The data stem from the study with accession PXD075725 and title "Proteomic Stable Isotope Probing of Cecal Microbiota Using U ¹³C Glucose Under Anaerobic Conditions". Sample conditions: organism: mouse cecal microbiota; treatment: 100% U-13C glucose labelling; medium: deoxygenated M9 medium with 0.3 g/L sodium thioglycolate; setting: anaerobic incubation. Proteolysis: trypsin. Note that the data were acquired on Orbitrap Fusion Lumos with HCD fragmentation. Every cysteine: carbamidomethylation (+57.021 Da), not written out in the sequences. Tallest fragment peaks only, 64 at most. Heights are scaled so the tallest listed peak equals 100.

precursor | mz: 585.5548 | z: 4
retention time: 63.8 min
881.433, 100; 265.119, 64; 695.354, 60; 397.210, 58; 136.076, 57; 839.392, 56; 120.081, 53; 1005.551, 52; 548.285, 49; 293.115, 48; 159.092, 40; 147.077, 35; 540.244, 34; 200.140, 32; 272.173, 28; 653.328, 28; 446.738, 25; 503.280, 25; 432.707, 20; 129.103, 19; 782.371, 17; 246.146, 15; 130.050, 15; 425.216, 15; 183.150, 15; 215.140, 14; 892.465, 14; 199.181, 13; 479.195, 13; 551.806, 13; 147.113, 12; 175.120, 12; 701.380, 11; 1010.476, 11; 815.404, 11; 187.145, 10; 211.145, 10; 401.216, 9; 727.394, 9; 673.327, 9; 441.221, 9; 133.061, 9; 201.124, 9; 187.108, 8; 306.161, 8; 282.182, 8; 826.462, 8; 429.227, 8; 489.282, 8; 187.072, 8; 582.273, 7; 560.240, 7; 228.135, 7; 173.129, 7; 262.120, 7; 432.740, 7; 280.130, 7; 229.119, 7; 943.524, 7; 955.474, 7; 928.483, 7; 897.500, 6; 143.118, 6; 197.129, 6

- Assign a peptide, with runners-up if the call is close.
  KGNHIDNLIPIADVGELDSYR
How sure: 99%
Other contenders: n/a

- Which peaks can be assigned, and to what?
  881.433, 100 unassigned; 265.119, 64 unassigned; 695.354, 60 unassigned; 397.210, 58 internal PIAD; 136.076, 57 imm(Y); 839.392, 56 y7; 120.081, 53 unassigned; 1005.551, 52 b9; 548.285, 49 unassigned; 293.115, 48 unassigned; 159.092, 40 unassigned; 147.077, 35 unassigned; 540.244, 34 y4; 200.140, 32 unassigned; 272.173, 28 a3; 653.328, 28 y5; 446.738, 25 b8++; 503.280, 25 b9++; 432.707, 20 unassigned; 129.103, 19 unassigned; 782.371, 17 y6; 246.146, 15 unassigned; 130.050, 15 unassigned; 425.216, 15 y3; 183.150, 15 unassigned; 215.140, 14 unassigned; 892.465, 14 b8; 199.181, 13 unassigned; 479.195, 13 unassigned; 551.806, 13 b10++; 147.113, 12 unassigned; 175.120, 12 y1; 701.380, 11 b13++; 1010.476, 11 unassigned; 815.404, 11 unassigned; 187.145, 10 unassigned; 211.145, 10 unassigned; 401.216, 9 unassigned; 727.394, 9 unassigned; 673.327, 9 unassigned; 441.221, 9 unassigned; 133.061, 9 unassigned; 201.124, 9 unassigned; 187.108, 8 unassigned; 306.161, 8 unassigned; 282.182, 8 internal PIA; 826.462, 8 unassigned; 429.227, 8 unassigned; 489.282, 8 unassigned; 187.072, 8 unassigned; 582.273, 7 unassigned; 560.240, 7 unassigned; 228.135, 7 unassigned; 173.129, 7 unassigned; 262.120, 7 unassigned; 432.740, 7 unassigned; 280.130, 7 unassigned; 229.119, 7 unassigned; 943.524, 7 unassigned; 955.474, 7 unassigned; 928.483, 7 unassigned; 897.500, 6 unassigned; 143.118, 6 unassigned; 197.129, 6 unassigned

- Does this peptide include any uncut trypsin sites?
  n = 1; after K1.